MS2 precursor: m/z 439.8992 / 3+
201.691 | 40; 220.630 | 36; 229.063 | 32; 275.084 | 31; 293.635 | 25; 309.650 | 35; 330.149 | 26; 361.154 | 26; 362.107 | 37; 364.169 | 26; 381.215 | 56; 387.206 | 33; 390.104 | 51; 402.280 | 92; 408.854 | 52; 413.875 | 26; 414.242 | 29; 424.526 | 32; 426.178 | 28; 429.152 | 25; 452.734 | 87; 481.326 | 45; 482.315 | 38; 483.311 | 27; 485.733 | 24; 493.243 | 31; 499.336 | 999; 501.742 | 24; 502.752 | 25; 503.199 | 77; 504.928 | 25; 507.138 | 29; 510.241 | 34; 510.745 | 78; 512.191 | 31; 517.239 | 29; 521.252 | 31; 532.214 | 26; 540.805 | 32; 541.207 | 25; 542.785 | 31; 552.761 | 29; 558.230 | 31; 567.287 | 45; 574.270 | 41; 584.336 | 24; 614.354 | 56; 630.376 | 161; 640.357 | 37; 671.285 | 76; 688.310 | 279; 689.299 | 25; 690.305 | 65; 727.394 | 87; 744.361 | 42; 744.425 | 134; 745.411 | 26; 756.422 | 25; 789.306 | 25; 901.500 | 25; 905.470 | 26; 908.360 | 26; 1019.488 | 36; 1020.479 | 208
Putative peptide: GKLDC[Carbamidomethyl]NMPVKR
Reliability: secure
PTMs: carbamidomethylation on C5 | Elemental formula: C54H96N18O16S2 | Monoisotopic mass: 1316.6693 Da | Mass error: +4.9 ppm | Intensity explained: 54% | Cleavages seen: 6 of 10 | Neutral mass: 1316.676 Da | Order taken from the database: G1-L3, V9-R11
Peaks accounted for:
int(C[Carbamidomethyl]N) 275.084
y3 402.280
b4 414.242
y7^2+ 452.734
y4-18 481.326
y4-17 482.315
y4 499.336
y8^2+ 510.241
b5 574.270
y5 630.376
b6-17 671.285
b6 688.310
y6-17 727.394
y6 744.425
y8 1019.488

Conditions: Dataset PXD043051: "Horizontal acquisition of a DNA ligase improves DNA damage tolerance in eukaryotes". Taxonomy: Adineta vaga. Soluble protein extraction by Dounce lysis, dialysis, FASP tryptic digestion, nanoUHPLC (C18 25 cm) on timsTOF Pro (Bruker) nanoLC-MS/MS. Recorded for this sample: material: whole animal soluble protein extract. The digesting enzyme was trypsin. The mass spectrometer was timsTOF Pro.